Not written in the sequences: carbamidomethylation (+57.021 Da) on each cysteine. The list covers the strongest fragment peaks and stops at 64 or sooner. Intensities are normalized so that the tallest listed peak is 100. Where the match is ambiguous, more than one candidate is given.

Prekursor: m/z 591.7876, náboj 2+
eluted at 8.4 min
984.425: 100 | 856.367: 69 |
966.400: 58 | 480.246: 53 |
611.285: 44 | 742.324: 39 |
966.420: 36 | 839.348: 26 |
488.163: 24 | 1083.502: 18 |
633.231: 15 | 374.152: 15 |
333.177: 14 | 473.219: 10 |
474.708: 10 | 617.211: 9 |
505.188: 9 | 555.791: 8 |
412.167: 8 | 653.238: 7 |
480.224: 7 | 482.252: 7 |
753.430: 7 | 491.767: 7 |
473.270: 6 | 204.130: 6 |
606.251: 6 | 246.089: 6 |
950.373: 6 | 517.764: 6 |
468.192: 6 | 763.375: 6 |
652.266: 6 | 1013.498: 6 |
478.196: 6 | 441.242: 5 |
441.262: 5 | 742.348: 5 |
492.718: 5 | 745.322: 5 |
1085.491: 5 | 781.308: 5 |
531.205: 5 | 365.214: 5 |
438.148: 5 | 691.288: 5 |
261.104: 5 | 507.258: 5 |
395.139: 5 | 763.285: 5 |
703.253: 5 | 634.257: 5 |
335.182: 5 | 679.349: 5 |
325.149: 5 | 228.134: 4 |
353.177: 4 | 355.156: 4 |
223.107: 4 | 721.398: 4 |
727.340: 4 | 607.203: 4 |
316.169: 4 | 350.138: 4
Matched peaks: 204.130 (y2); 228.134 (internal-VQ); 246.089 (internal-NM); 333.177 (y3); 441.242 (b4); 473.219 (internal-VQNM); 480.246 (y4); 492.718 (y8^2); 505.188 (internal-QNMM); 611.285 (y5); 742.324 (y6); 839.348 (y7-NH3); 856.367 (y7); 966.420 (y8-H2O); 984.425 (y8); 1083.502 (y9)
Candidates:
1. VVQNMMFEGK | 0.99
Mods: none
Formula: C51H83N13O15S2
Calculated monoisotopic mass: 1181.5573 Da
Mass error: +2.8 ppm
Intensity explained: 55%
Backbone bonds with an ion: 8 of 9
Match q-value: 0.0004
Protein: Cilia- and flagella-associated protein 91 (Cfap91, Q8BRC6)
Protein's organism: Mus musculus

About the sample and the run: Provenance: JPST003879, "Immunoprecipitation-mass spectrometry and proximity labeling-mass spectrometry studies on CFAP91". Taxonomy: Mus musculus. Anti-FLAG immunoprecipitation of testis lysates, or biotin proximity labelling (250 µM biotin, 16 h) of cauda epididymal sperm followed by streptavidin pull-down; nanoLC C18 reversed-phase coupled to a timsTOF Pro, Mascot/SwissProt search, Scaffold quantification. Experimental condition: method: nanoLC-MS/MS, timsTOF Pro. Proteolysis was carried out with trypsin.